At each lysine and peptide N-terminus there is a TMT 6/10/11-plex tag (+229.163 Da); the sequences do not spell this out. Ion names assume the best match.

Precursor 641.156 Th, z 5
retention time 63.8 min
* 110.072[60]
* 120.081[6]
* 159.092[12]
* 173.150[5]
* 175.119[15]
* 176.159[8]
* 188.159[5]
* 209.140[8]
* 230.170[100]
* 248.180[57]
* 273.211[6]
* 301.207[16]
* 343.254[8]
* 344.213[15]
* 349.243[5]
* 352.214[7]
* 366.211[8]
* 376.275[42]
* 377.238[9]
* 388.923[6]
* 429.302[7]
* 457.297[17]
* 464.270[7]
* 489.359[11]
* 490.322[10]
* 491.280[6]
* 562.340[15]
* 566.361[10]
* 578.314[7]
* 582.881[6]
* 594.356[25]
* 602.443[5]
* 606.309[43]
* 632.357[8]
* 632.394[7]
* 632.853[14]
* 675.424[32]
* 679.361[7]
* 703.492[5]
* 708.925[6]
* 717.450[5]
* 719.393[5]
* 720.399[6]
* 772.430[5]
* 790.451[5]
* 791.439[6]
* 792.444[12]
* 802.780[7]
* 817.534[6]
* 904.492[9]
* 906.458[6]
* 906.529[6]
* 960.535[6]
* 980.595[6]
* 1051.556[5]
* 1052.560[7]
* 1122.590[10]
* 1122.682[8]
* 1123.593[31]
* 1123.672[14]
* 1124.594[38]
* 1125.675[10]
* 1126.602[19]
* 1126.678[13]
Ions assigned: 175.119 = y1 +R; 791.439 = y16(3+); 344.213 = b1 +N; 457.297 = b2 +L; 594.356 = b3 +H; 366.211 = b4(2+) +H; 429.302 = a2; 566.361 = a3; 110.072 = H immonium; 159.092 = W immonium; 230.170 = tag ion
Putative IDs:
1. NLHHVDVDKNEVSLVWNKPDR (high, 90%)
PTMs: only the fixed ones
Elemental formula: C134[13C]12H232N37[15N]3O40
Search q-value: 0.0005
Protein match: Titin (TTN, A0A5F5PKC5)
Protein positions: 18305-18325
Residues the ladder does not order: D6-D20
Likely also present: AYNTLIK/2 at m/z 640.90, with 376.275 = y1; 464.270 = b2; 489.359 = y2; 578.314 = b3; 602.443 = y3; 679.361 = b4; 703.492 = y4; 792.444 = b5; 817.534 = y5; 980.595 = y6

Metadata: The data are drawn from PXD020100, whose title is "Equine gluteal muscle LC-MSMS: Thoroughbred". Material from Equus caballus was analysed. The sample: strain: Thoroughbred; material: gluteus medius muscle; mixed groups: 5 RER-susceptible and 5 control horses in one TMT11 multiplex. Protein cleavage by trypsin. MS/MS acquired on Q Exactive HF.